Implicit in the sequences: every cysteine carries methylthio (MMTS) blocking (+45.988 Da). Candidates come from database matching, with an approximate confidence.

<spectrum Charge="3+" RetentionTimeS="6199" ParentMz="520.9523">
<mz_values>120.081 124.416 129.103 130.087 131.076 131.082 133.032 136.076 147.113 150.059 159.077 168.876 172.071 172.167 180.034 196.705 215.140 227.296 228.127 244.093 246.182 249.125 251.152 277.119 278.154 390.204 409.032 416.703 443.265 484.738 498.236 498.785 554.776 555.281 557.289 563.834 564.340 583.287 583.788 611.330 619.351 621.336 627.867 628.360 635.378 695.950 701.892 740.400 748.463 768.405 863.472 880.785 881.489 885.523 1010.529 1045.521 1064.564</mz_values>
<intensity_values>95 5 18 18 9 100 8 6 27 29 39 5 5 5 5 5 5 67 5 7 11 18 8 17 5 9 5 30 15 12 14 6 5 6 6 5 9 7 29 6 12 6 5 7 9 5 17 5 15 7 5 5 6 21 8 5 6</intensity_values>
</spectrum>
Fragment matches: y1+ +K (147.113), y2+ +V (246.182), y5+ +LEF (635.378), y6+ +L (748.463), y7+ +H (885.523), y7++ (443.265), y9++ +LQ (563.834), y10++ +E (628.360), y11++ +F (701.892), b2+ +SA (159.077), y1-H2O+ (129.103), y1-NH3+ (130.087), y8-NH3++ (498.785), y10-H2O++ (619.351), a2+ (131.082), a3+ (278.154), internal-FE-CO (249.125), internal-HL (251.152), internal-FE (277.119), internal-FEL (390.204), immonium F (120.081)
Peptide: SAFELQHLLEFVK - 0.99
Molecular formula: C74H113N17O20
Calculated monoisotopic mass: 1559.8348 Da
Matched intensity: 57%
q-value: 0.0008
Protein match: Protein disulfide-isomerase 2-3 (PDIL2-3, O48773)
Protein positions: 373-385
Protein's organism: Arabidopsis thaliana

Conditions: The origin of the sample is Arabidopsis thaliana. The sample: strain: Col-0; material: seedlings, 7-day-old; extract: streptavidin pull-down of biotinylated proteins, on-bead trypsin digest. Digestion was done with trypsin. Instrument used: Orbitrap Exploris 480. Fragmentation used: HCD.